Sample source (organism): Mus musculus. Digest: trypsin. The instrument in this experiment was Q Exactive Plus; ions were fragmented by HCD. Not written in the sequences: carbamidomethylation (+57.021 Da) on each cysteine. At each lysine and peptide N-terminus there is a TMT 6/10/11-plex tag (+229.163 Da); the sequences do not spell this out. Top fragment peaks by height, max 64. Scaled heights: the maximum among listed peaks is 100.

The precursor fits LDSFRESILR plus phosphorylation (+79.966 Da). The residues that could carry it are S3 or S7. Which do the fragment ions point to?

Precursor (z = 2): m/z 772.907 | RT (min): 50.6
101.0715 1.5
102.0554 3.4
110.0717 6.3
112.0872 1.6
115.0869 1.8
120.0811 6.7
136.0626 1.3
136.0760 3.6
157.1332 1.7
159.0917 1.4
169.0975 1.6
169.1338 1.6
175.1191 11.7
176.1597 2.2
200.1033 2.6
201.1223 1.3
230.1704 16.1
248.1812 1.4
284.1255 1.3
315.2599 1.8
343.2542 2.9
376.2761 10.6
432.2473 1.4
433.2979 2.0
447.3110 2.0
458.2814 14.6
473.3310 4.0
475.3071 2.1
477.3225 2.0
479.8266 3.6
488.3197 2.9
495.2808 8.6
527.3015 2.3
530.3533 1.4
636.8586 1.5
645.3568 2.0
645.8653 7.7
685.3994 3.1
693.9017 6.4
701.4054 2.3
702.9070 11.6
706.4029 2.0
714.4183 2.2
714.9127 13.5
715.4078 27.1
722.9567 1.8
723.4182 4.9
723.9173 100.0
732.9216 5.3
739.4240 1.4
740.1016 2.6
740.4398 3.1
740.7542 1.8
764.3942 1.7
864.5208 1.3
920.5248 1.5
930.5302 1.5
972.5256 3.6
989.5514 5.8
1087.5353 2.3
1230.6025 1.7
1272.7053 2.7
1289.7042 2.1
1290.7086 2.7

ion(s): y4 at 488.3197 and y7 at 920.5248 | fits: S3 | does not fit: S7. Localized to S3: LDS(ph)FRESILR.

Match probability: 98%
Peaks accounted for:
imm E 102.0554
imm R-NH3 112.0872
imm F 120.0811
y1 175.1191
SI internal 201.1223
cleaved tag 230.1704
a1 315.2599
b1 343.2542
b2 458.2814
y4 488.3197
y8-H3PO4(2+) 495.2808
b3-H3PO4 527.3015
b9-H3PO4(2+) 636.8586
prec-H3PO4(2+) 723.9173
prec-NH3(2+) 764.3942
y7 920.5248
y8-H3PO4 989.5514
y8 1087.5353
b9-H3PO4 1272.7053